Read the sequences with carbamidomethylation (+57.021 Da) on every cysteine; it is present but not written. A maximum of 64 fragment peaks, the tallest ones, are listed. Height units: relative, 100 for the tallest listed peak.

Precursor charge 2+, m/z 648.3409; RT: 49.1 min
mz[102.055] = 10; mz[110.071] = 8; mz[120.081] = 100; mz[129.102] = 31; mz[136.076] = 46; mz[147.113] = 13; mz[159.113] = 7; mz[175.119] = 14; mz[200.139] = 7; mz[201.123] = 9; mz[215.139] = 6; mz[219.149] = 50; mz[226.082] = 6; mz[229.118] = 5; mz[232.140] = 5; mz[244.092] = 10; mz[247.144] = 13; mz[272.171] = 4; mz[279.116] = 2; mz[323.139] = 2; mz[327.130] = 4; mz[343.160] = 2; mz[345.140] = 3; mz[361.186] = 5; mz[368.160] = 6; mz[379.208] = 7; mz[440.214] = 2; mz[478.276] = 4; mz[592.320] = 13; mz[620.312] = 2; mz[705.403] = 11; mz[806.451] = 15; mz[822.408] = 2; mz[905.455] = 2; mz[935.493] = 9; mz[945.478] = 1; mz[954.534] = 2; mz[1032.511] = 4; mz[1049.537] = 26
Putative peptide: FVNETINVFGR
Assignment confidence: 0.99
Could also be: none
Modified residues: none | Molecular formula: C59H90N16O17 | Calculated monoisotopic mass: 1294.6670 Da | Mass error: +0.2 ppm | Explained intensity: 68% | Cleavages seen: 9 of 10 | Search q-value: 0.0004 | Precursor neutral mass: 1294.667 Da | Order taken from the database: F1-V2
Peaks accounted for: {"120.081": "immonium F", "219.149": "a2", "1049.537": "y9", "806.451": "y7", "175.119": "y1", "592.320": "y5", "247.144": "b2", "705.403": "y6", "244.092": "internal NE", "102.055": "immonium E", "935.493": "y8", "379.208": "y3", "215.139": "internal TI", "226.082": "internal NE-H2O", "232.140": "y2", "361.186": "b3", "1032.511": "y9-NH3", "478.276": "y4", "327.130": "internal NET-H2O", "345.140": "internal NET", "343.160": "internal VNE"}

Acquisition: Peptides were generated by digestion with trypsin. Acquisition was done on Q Exactive HF.